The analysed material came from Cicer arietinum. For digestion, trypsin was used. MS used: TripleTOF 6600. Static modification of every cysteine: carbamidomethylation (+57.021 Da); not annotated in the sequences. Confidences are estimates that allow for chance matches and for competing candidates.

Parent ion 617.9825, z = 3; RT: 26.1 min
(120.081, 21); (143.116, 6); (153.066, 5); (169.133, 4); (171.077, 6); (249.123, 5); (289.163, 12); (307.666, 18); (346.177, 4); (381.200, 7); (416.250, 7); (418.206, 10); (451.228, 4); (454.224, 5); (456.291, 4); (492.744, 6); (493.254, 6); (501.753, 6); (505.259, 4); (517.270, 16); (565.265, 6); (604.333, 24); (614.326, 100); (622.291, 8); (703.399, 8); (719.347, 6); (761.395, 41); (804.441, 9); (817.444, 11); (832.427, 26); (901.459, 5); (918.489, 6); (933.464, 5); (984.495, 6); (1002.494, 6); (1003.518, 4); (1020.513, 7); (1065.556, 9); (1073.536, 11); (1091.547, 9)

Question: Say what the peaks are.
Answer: y2 (289.16), y3 (418.21), y4 (517.27), y5 (614.33), y5^2 (307.67), y6 (761.40), y6^2 (381.20), y8 (933.46), b5 (565.27), b6 (622.29), b7 (719.35), b8 (832.43), b10 (1020.51), b11 (1091.55), b9-H2O (901.46), b9-H2O^2 (451.23), b10-H2O (1002.49), b10-H2O^2 (501.75), b11-H2O (1073.54), a8 (804.44), immonium F (120.08)

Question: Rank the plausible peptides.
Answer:
1. IADHQGPLSTAFPVENR, probability 0.99

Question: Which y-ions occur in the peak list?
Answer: y2, y3, y4, y5, y6 and y8.

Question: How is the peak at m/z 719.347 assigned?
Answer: The annotation at m/z 719.347 is b7, which stands for the first 7 residues (IADHQGP), charge 1+.

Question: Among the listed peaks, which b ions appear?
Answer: b5, b6, b7, b8, b10 and b11.